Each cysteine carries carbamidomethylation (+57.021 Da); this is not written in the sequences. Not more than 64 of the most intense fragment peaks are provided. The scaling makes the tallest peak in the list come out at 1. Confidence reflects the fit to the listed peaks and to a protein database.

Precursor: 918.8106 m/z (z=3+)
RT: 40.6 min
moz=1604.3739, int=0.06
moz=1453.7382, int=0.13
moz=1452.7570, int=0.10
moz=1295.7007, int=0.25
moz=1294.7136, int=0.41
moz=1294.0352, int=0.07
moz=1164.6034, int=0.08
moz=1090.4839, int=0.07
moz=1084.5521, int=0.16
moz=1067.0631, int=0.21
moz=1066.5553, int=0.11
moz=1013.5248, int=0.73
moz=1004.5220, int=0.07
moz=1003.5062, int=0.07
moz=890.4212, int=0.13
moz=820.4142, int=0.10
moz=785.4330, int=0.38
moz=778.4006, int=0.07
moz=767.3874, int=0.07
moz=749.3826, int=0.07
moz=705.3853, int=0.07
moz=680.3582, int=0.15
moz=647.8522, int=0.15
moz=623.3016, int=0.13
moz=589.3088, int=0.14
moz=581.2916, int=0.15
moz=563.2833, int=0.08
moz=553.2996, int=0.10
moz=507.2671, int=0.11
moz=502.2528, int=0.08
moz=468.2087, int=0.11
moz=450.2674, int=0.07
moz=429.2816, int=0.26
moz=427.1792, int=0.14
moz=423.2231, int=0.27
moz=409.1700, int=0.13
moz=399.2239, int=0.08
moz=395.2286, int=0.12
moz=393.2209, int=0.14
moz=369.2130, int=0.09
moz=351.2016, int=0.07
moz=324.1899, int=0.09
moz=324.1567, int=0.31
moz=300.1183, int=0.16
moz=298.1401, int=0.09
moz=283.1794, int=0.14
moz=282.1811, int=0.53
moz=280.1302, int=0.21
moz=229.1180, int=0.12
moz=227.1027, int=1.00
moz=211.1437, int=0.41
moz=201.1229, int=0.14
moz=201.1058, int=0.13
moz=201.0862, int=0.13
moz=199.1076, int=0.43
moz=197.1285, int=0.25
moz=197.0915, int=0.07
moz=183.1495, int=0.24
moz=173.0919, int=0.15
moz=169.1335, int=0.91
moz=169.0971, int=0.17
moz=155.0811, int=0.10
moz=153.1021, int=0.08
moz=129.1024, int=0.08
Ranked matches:
#1 EAPEPVPDSPAIVSAPLAPMPVCPGKK | 0.90
Modifications: only the fixed ones | Molecular formula: C123H200N30O37S2 | Calculated mass: 2753.4132 Da | Precursor error: -1.2 ppm | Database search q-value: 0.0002 | Source protein: Alpha-2-HS-glycoprotein 2 (ahsg2, A0A1S3R078) | Precursor neutral mass: 2753.410 Da | Order not fixed by the main ion series: E1-A2, P5-V6, P7-A11, I12-V13, S14-A15, P16-L17, P19-M20, P21-V22, P24-K27
Interpreted peaks: 1013.5248 y9, 282.1811 PAI internal, 1294.7136 y12, 785.4330 y7, 324.1567 PEP internal, 423.2231 PEPV internal, 429.2816 y4, 280.1302 b3-18, 1067.0631 y21^2 13C, 300.1183 PDS internal, 1084.5521 y10, 581.2916 PDSPAI internal, 173.0919 a2, 647.8522 y12^2, 393.2209 y7^2, 427.1792 b4, 589.3088 y5, 409.1700 b4-18, 201.0862 b2, 623.3016 b6, 1066.5553 y21^2, 507.2671 y9^2, 468.2087 PDSPA internal, 1452.7570 y14, 369.2130 SPAI internal, 298.1401 b3, 1164.6034 y23^2, 129.1024 y1-18, 1090.4839 b11

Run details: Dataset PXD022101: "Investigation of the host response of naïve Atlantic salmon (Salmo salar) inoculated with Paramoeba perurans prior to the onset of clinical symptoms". Source species: Salmo salar. Sample conditions: material: blood serum. Enzyme used for proteolysis: trypsin. Spectra were acquired by HCD fragmentation; the instrument was Q Exactive.